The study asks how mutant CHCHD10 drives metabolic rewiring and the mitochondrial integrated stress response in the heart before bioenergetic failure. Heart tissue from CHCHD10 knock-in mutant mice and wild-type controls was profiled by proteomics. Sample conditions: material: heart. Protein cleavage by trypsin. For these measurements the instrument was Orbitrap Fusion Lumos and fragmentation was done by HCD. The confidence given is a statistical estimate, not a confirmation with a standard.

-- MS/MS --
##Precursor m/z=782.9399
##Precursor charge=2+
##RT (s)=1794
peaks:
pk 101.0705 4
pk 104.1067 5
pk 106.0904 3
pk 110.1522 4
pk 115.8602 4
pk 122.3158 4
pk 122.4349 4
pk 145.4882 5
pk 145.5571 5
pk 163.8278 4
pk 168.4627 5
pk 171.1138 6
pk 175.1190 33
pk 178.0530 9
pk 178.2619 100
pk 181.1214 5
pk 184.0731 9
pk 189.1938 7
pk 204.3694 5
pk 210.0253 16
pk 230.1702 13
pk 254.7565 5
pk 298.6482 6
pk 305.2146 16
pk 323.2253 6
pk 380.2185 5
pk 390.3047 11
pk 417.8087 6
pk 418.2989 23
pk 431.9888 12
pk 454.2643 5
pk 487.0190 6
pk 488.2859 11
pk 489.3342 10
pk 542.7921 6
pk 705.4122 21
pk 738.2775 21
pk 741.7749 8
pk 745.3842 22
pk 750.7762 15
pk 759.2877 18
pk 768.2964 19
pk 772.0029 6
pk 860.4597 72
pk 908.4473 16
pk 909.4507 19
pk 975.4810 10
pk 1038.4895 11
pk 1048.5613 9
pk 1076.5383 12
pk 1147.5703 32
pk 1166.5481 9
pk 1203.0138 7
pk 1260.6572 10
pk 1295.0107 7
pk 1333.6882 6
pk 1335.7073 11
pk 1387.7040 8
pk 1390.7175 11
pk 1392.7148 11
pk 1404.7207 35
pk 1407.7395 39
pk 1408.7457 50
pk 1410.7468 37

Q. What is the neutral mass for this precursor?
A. Computed: 1563.865 Da. Method: (m/z − 1.00728) × 2.

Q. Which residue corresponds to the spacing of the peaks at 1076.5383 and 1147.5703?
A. The two peaks differ by 71.0320; this matches alanine (A), residue mass 71.0371.

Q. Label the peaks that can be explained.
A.
imm(Q): 101.0705
y1: 175.1190
whole tag: 305.2146
a1: 390.3047
b1: 418.2989
b2: 489.3342
b4: 705.4122
y7: 860.4597
y8: 975.4810
b7: 1048.5613
y9: 1076.5383
y10: 1147.5703

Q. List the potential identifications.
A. [TMTpro]-LATDNTQLQTR
Confidence: almost certain

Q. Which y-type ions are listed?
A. y1, y7, y8, y9 and y10.

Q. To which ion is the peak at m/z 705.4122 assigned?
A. That's b4 at m/z 705.4122, in other words the first 4 residues (LATD), charge 1+.

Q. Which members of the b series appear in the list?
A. b1, b2, b4 and b7.

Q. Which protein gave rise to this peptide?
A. Nuclear mitotic apparatus protein 1 (Numa1, E9Q7G0), residues 423 to 433.